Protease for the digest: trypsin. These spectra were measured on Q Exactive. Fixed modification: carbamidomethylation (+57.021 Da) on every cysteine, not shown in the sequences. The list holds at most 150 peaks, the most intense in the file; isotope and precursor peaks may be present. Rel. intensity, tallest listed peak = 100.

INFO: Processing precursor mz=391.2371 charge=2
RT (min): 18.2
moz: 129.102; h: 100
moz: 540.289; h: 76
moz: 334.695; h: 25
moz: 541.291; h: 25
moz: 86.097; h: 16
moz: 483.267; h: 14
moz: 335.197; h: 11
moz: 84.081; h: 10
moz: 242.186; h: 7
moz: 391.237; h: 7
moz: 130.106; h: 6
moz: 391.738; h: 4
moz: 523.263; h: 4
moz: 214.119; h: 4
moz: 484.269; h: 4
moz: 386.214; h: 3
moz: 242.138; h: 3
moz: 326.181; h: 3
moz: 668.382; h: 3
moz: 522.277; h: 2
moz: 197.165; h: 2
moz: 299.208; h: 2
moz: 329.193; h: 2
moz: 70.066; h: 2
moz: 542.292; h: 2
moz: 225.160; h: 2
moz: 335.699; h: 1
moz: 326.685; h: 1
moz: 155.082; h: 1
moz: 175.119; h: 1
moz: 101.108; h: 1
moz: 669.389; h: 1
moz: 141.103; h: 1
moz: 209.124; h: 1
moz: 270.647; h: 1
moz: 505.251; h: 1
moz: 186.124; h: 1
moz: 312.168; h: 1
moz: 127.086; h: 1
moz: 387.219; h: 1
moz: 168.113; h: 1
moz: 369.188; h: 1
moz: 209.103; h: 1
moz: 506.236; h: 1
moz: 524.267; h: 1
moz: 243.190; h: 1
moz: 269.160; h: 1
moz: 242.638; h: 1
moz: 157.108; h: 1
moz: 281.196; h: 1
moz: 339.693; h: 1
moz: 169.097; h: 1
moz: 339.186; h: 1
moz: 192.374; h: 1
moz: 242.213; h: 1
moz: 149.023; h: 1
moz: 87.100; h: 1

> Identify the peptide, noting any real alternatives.
1. IKGPGPGR, probability 0.99

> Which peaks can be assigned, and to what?
540.289 [y6], 334.695 [y7++], 541.291 [y6 iso1], 86.097 [immonium L/I], 483.267 [y5], 335.197 [y7++ iso1], 84.081 [immonium K-NH3], 242.186 [b2], 391.237 [precursor++], 391.738 [precursor++ iso1], 523.263 [y6-NH3], 484.269 [y5 iso1], 386.214 [y4], 242.138 [y5++], 326.181 [y7-NH3++], 668.382 [y7], 299.208 [b3], 329.193 [y3], 70.066 [immonium P], 542.292 [y6 iso2], 225.160 [b2-NH3], 335.699 [y7++ iso2], 326.685 [y7-NH3++ iso1], 155.082 [internal GP], 175.119 [y1], 101.108 [immonium K], 669.389 [y7 iso1], 270.647 [y6++], 186.124 [internal KG], 312.168 [y3-NH3], 127.086 [internal GP-CO], 387.219 [y4 iso1], 369.188 [y4-NH3], 524.267 [y6-NH3 iso1], 243.190 [b2 iso1], 242.638 [y5++ iso1], 157.108 [y1-H2O], 281.196 [b3-H2O], 87.100 [immonium L/I iso1]